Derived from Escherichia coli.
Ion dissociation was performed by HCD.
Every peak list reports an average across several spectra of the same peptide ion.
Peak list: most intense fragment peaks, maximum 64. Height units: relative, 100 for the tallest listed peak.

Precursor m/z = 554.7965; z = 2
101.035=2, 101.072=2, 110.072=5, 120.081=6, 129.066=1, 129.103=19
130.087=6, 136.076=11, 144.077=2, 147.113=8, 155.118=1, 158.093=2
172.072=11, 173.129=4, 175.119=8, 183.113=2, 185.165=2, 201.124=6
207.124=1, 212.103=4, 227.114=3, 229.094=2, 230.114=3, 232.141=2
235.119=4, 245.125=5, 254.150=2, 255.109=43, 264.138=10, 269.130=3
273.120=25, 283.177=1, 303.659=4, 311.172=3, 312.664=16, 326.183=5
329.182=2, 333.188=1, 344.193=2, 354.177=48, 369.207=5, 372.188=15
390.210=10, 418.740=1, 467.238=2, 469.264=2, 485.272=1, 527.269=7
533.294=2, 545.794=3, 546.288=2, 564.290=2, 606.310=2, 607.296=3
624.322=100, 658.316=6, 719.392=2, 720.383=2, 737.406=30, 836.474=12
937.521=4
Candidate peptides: {"[Carbamyl]-GATVLPHGTGR": "confident"}
Monoisotopic mass: 1107.5785 Da; Intensity explained: 81%; Bonds covered: 10 of 10; From protein: Large ribosomal subunit protein uL1 (rplA, P0A7L0); Location: 61-71; Order not shown by the fragments: none
Ions assigned: 101.035 -> b1+; 110.072 -> imm. H; 144.077 -> a2+; 158.093 -> y1-NH3+; 172.072 -> b2+; 173.129 -> internal TV-CO; 175.119 -> y1+; 183.113 -> internal TV-H2O; 201.124 -> internal TV; 207.124 -> internal PH-CO; 232.141 -> y2+; 235.119 -> internal PH; 245.125 -> a3+; 255.109 -> b3-H2O+; 264.138 -> y5++; 273.120 -> b3+; 303.659 -> y6-H2O++; 312.664 -> y6++; 333.188 -> y3+; 344.193 -> a4+; 354.177 -> b4-H2O+; 369.207 -> y7++; 372.188 -> b4+; 390.210 -> y4+; 418.740 -> y8++; 469.264 -> y9++; 485.272 -> b5+; 527.269 -> y5+; 545.794 -> prec-H2O++; 546.288 -> prec-NH3++; 606.310 -> y6-H2O+; 607.296 -> y6-NH3+; 624.322 -> y6+; 720.383 -> y7-NH3+; 737.406 -> y7+; 836.474 -> y8+; 937.521 -> y9+